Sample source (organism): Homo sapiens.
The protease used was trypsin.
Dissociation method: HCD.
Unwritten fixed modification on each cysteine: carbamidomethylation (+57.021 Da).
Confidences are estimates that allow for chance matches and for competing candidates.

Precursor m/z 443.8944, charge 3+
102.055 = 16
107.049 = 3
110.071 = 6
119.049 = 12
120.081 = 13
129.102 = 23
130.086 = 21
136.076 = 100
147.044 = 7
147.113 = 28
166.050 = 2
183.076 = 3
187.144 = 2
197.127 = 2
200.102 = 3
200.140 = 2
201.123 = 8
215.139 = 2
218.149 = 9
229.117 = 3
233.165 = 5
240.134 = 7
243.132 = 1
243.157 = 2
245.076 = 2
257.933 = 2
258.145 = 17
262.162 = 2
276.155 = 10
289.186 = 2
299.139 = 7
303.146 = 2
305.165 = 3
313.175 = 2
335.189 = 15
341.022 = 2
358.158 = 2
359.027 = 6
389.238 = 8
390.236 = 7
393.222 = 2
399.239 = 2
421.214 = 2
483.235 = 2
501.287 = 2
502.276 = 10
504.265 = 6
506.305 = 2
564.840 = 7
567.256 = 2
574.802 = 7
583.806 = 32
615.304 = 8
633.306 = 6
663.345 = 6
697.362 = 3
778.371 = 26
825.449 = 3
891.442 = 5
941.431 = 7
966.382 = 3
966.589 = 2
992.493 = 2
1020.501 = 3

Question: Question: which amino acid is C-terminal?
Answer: It is lysine (K).

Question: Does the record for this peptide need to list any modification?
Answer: No, none.

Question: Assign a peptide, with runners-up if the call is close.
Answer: YYRTLEDIEK
Confidence: near certain

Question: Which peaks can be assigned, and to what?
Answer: 102.055 = immonium E, 129.102 = y1-H2O, 130.086 = y1-NH3, 136.076 = immonium Y, 147.113 = y1, 187.144 = TL-CO internal, 197.127 = TL-H2O internal, 201.123 = DI-CO internal, 215.139 = TL internal, 229.117 = DI internal, 243.132 = LE internal, 245.076 = ED internal, 258.145 = y2-H2O, 276.155 = y2, 299.139 = a2, 358.158 = LED internal, 389.238 = y3, 483.235 = b3, 502.276 = y8^2, 504.265 = y4, 567.256 = b4-NH3, 574.802 = y9-H2O^2, 583.806 = y9^2, 615.304 = y5-H2O, 633.306 = y5, 697.362 = b5, 941.431 = b7